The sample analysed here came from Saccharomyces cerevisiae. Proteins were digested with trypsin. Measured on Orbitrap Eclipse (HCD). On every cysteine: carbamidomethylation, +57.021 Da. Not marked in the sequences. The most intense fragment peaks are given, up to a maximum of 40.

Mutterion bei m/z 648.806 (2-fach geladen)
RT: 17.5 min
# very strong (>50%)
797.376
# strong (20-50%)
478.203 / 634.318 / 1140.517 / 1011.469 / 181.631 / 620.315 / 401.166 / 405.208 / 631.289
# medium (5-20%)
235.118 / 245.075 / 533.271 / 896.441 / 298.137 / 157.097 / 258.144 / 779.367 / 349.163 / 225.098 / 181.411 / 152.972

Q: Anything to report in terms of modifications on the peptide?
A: No.

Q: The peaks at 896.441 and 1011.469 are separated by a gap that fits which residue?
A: The interval measures 115.028 and matches aspartate (D), residue mass 115.027.

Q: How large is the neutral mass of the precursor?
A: Using (m/z − 1.00728) × 2, the mass is 1295.597 Da.

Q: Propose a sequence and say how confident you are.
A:
* GVEDVYTQSNGK - secure, 99%

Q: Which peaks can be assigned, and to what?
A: b2 157.10; int ED 245.08; a3 258.14; b4 401.17; y4 405.21; y5 533.27; y6 634.32; y7-H2O 779.37; y7 797.38; y8 896.44; y9 1011.47; y10 1140.52

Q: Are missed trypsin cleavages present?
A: No site was missed.

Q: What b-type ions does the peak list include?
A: b2 and b4.

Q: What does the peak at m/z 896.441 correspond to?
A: The peak at m/z 896.441 is assigned to y8, which represents the last 8 residues (VYTQSNGK), charge 1+.

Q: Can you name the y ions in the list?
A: y4, y5, y6, y7, y8, y9 and y10.